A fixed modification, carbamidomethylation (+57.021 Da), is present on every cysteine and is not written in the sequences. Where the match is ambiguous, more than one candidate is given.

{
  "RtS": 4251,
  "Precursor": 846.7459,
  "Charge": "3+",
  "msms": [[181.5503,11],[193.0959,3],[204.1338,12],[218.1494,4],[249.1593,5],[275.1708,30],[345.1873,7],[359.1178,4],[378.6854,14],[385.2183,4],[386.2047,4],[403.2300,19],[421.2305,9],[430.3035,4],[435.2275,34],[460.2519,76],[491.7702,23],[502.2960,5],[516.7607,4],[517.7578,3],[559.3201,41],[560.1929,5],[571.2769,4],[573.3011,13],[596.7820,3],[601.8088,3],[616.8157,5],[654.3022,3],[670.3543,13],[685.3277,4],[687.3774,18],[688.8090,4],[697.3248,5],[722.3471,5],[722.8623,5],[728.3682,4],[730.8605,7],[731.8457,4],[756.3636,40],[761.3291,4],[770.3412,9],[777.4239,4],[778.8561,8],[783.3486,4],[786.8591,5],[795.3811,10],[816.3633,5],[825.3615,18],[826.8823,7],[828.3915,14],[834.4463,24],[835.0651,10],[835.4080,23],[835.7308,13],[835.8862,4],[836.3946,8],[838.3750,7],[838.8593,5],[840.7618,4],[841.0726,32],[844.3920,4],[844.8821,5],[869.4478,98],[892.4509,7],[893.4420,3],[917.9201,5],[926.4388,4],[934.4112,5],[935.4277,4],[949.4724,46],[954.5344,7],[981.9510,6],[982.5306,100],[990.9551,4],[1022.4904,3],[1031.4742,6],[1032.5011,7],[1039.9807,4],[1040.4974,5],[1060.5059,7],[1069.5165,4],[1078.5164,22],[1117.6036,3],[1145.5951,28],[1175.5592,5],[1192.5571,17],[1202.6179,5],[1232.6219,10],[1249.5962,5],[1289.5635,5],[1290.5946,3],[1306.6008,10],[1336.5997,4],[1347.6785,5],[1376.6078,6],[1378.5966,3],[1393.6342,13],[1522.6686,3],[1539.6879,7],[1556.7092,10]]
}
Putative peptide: unassigned

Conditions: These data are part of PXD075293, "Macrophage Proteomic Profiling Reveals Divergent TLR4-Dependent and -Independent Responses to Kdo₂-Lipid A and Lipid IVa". This sample is of Mus musculus origin. Sample conditions: strain: immortalized bone-marrow-derived macrophages (iBMDM); material: cells; genotype: wild type; treatment: Pam3CSK4 priming then transfected Kdo2-lipid A (double stimulation); time: 6 h priming then 24 h transfection. The protease used was trypsin. Spectra from LTQ Orbitrap Elite, fragmentation method HCD.